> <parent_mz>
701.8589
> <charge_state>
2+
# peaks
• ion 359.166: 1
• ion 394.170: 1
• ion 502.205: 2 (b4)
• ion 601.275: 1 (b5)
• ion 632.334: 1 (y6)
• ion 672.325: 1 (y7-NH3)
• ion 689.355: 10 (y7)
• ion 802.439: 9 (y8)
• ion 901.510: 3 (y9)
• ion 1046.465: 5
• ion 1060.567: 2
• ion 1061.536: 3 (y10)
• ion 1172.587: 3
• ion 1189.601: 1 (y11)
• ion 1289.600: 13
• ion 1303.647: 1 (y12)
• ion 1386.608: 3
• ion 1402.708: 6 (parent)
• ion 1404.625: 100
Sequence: VNQC(cam)VIGTAQANK [confident]
Chemical formula: C57H99N19O20S
Precursor error: -0.1 ppm
Explained intensity: 24%

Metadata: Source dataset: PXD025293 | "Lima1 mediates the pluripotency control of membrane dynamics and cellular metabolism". The sample comes from Mus musculus. Proximity-biotinylated lysates (1 mg) digested with LysC/trypsin; biotinylated peptides enriched with anti-biotin antibody beads; C18 Stage tips; nanoElute C18 90 min gradient; timsTOF Pro positive mode PASEF. Conditions of this sample: treatment: proximity-dependent biotinylation of Lima1 interactors; extract: anti-biotin antibody enrichment of biotinylated peptides. The peptides result from digestion with trypsin. What were the spectra measured on? timsTOF Pro. The peak lists were processed by MaxQuant, which moves fragments of known charge to their 1+ m/z.